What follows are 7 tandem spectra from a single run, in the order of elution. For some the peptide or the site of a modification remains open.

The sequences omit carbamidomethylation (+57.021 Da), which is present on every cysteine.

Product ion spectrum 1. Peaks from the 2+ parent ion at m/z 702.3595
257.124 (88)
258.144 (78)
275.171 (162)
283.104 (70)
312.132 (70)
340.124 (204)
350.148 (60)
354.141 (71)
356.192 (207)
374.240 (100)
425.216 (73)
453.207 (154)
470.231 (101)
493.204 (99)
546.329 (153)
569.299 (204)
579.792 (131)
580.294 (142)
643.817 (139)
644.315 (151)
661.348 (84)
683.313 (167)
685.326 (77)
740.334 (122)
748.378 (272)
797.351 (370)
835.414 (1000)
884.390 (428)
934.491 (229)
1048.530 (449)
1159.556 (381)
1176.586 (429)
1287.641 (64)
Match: unidentified

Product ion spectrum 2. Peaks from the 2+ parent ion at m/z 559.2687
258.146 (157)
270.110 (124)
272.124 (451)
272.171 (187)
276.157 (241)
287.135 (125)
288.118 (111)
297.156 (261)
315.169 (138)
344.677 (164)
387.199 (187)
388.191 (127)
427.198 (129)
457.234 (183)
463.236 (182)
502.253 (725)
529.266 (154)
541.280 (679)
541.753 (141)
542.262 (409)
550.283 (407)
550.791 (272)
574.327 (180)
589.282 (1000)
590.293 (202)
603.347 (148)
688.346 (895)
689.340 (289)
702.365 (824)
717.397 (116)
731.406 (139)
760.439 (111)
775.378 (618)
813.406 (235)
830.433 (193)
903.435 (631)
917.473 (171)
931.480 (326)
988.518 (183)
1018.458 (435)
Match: unknown
Part of the spectrum fits: VDGASPQANMK [z=2] - 272.12 b3; 463.24 y4; 688.35 y6; 775.38 y7; 903.44 y9; 1018.46 y10

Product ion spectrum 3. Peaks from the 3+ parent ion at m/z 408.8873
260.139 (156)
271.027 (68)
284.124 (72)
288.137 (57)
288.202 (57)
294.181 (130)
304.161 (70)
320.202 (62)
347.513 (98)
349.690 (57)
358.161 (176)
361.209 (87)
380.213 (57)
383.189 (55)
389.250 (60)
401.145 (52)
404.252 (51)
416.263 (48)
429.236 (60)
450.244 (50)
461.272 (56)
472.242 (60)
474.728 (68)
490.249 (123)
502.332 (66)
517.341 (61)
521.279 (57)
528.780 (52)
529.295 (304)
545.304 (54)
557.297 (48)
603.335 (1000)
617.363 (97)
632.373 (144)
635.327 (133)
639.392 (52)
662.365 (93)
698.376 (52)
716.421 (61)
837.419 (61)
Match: ALPSGTPHAAFR
ID confidence: 0.45
Other contenders: anything else - 0.55
Labelled peaks: 698.38 y6; 349.69 y6++; 472.24 y9++; 347.51 y10+++

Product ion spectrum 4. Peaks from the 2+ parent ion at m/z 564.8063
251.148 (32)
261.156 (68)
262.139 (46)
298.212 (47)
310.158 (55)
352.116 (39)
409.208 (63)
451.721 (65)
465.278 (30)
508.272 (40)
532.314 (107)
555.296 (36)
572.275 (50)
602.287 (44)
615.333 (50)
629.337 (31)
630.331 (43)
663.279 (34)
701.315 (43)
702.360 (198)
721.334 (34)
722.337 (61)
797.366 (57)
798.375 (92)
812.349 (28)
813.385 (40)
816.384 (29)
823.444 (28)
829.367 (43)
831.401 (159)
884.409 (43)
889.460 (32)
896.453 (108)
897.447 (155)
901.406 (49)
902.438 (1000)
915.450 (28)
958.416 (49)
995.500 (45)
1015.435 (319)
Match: not identified

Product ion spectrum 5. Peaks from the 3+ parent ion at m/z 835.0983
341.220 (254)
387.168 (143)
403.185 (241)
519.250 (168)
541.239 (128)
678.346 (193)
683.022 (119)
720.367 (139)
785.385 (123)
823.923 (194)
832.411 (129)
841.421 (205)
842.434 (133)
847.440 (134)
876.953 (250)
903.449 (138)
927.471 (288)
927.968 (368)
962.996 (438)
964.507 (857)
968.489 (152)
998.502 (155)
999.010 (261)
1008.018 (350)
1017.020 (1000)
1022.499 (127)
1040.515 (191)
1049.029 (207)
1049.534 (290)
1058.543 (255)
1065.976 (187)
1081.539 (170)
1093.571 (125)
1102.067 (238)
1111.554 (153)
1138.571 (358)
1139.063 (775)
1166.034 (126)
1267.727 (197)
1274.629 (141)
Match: not identified

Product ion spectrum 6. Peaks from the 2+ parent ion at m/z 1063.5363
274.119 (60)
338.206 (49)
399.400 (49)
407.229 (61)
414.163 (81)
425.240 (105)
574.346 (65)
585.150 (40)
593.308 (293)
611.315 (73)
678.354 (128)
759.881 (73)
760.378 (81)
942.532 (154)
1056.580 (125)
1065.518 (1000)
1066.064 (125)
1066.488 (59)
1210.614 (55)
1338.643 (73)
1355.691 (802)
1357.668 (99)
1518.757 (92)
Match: none found

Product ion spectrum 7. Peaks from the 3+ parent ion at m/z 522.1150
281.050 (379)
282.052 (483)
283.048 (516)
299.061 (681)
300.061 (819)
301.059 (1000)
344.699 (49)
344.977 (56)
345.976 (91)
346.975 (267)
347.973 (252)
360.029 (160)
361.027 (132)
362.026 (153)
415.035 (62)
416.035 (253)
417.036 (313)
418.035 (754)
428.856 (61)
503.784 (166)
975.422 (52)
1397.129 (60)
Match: no peptide assigned

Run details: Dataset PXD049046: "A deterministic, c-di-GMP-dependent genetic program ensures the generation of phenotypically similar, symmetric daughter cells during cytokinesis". Sample source (organism): Myxococcus xanthus. Digestion enzyme: trypsin. Measured on Orbitrap Exploris 480 (HCD).